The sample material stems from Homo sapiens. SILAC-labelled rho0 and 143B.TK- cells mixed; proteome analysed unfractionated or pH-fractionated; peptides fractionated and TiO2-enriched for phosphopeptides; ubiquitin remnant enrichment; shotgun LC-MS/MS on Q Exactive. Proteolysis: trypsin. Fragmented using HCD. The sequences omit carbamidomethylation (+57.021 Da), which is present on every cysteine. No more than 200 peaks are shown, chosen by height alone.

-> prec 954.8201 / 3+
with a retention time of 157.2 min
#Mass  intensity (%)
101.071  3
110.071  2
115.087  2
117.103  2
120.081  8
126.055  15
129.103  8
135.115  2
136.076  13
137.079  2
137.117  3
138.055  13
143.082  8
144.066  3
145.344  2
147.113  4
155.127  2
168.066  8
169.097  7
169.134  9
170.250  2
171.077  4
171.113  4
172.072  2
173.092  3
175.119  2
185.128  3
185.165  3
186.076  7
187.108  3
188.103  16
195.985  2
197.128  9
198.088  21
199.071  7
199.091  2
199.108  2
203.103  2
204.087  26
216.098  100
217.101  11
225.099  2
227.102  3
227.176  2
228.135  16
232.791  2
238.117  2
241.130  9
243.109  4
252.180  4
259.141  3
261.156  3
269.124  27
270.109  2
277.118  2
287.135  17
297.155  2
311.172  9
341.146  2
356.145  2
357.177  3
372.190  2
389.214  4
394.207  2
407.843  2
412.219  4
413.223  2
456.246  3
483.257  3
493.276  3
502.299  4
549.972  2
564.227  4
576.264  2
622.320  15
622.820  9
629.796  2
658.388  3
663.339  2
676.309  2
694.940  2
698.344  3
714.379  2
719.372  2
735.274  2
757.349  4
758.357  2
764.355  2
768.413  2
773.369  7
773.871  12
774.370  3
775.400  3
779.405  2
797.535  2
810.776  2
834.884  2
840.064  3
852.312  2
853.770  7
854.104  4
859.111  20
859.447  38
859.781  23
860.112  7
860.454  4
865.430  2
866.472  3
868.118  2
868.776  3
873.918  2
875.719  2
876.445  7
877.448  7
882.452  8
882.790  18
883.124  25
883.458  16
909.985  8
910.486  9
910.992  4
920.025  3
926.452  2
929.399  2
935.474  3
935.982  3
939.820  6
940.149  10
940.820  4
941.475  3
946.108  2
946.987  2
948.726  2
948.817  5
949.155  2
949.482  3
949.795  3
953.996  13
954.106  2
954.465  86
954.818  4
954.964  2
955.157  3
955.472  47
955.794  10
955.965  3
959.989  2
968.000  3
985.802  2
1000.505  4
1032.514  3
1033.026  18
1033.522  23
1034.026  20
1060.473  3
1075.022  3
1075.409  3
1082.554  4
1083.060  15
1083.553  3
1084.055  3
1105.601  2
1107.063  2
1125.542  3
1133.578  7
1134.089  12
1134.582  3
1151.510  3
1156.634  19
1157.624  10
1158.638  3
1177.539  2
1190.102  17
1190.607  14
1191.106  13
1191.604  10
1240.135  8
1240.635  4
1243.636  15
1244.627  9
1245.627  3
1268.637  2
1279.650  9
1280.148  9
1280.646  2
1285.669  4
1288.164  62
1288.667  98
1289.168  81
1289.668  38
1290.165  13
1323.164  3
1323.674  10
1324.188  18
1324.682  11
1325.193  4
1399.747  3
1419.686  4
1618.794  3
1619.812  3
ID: NTAPVNTVMDSPVHLEPSSQVGVIQNK via the M+1 peak (prob. 0.90)
Elemental formula: C122H201N35O42S; Calculated monoisotopic mass: 2860.4389 Da; Share of listed intensity explained: 58%; Observed mass: 2861.438 Da (M+1 peak)
Matched peaks:
101.071,immonium Q
110.071,immonium H
129.103,y1-H2O
147.113,y1
169.097,AP internal
169.134,PV-CO internal
173.092,TA internal
188.103,a2
197.128,PV internal
198.088,b2-H2O
199.071,b2-NH3
199.091,b2-H2O isotope
199.108,EP-CO internal
216.098,b2
217.101,b2 isotope
227.102,EP internal
228.135,QV internal
243.109,QN internal
259.141,a3
261.156,y2
269.124,b3-H2O
270.109,b3-NH3
287.135,b3
311.172,PVN internal
372.190,y3-NH3
389.214,y3
412.219,PVNT internal
483.257,b5
502.299,y4
658.388,y6
698.344,b7
768.413,y14++
779.405,b8-H2O
859.111,y24+++
859.447,y24+++ isotope
859.781,y24+++ 2nd isotope
860.112,y24+++ 3rd isotope
866.472,y16++
882.790,y25+++
883.124,y25+++ isotope
883.458,y25+++ 2nd isotope
909.985,y17++
910.486,y17++ isotope
910.992,y17++ 2nd isotope
948.817,parent-NH3+++
949.155,parent-NH3+++ isotope
949.482,parent-NH3+++ 2nd isotope
1033.026,y19++
1033.522,y19++ isotope
1034.026,y19++ 2nd isotope
1082.554,y20++
1083.060,y20++ isotope
1083.553,y20++ 2nd isotope
1084.055,y20++ 3rd isotope
1156.634,y11
1190.102,y22++
1190.607,y22++ isotope
1191.106,y22++ 2nd isotope
1191.604,y22++ 3rd isotope
1268.637,y12-NH3
1279.650,y24-NH3++
1280.148,y24-NH3++ isotope
1280.646,y24-NH3++ 2nd isotope
1285.669,y12
1288.164,y24++
1288.667,y24++ isotope
1289.168,y24++ 2nd isotope
1289.668,y24++ 3rd isotope
1323.674,y25++